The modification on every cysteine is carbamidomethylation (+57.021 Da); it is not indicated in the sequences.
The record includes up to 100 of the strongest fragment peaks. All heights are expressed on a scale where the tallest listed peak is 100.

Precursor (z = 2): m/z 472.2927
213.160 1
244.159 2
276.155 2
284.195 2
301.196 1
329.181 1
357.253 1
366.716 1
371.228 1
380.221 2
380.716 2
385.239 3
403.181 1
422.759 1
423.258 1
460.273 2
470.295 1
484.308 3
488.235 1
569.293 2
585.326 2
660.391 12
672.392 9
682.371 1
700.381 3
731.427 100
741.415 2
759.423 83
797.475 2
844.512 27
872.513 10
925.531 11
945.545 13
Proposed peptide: VLAK[Lactyl]LAEK (75%); else other (25%)
Neutral mass: 942.571 Da
Ion assignments: {"y2": 276.16, "y4": 460.27, "y5": 660.39, "y6": 731.43, "y7": 844.51, "y7++": 422.76, "b2": 213.16, "b3": 284.20, "b4": 484.31, "b7": 797.48, "y3-H2O": 329.18, "y7++ isotope": 423.26}

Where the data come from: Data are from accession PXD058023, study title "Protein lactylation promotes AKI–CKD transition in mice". Organism of origin: Mus musculus. The sample: material: kidney. Digestion of the proteins employed trypsin. Mass spectrometer used: timsTOF Pro. Fragment m/z values are singly charged equivalents where a charge could be assigned, and as recorded otherwise.